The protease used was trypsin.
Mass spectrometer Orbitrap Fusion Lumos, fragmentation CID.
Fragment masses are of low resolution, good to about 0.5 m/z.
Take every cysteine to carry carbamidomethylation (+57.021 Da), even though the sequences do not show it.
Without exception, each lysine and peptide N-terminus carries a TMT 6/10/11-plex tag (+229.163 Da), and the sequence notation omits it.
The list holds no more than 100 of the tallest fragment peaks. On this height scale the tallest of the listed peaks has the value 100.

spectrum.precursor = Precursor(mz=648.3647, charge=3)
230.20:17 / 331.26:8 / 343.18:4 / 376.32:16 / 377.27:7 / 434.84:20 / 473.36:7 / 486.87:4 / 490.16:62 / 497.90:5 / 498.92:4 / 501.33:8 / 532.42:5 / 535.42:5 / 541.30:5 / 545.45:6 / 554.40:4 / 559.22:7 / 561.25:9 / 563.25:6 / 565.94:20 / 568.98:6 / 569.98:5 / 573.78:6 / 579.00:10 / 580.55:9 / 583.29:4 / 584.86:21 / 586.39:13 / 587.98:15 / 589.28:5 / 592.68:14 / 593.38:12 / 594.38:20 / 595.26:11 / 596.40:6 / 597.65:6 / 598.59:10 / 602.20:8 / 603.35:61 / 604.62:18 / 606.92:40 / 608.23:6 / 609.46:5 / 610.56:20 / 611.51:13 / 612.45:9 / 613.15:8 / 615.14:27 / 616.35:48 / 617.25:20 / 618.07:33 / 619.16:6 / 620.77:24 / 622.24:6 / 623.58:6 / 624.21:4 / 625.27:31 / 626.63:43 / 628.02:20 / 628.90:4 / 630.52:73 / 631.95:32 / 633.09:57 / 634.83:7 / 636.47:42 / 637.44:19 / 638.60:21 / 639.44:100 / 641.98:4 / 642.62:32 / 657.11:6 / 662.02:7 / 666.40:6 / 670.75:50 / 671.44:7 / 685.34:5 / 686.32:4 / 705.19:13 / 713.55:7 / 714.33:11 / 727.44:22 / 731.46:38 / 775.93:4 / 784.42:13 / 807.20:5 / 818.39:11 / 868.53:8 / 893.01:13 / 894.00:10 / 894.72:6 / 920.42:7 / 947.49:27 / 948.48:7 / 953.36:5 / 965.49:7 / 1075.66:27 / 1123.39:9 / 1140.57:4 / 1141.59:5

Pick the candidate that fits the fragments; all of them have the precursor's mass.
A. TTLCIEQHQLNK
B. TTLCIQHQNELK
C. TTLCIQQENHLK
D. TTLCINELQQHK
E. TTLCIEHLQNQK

A - TTLCIEQHQLNK. Matched b and y ions: 19 for A, 11 for B, 12 for C, 8 for D and 11 for E.

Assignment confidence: 0.99
Explained peaks: b1 = 331.26, y1 = 376.32, y5++ = 434.84, y2 = 490.16, b3 = 545.45, y7++ = 563.25, y3-NH3 = 586.39, y3 = 603.35, b8++ = 606.92, precursor-H2O+++ = 642.62, b9++ = 670.75, b10++ = 727.44, y4 = 731.46, b11++ = 784.42, b5 = 818.39, y5 = 868.53, b6 = 947.49, b6 isotope = 948.48, b7 = 1075.66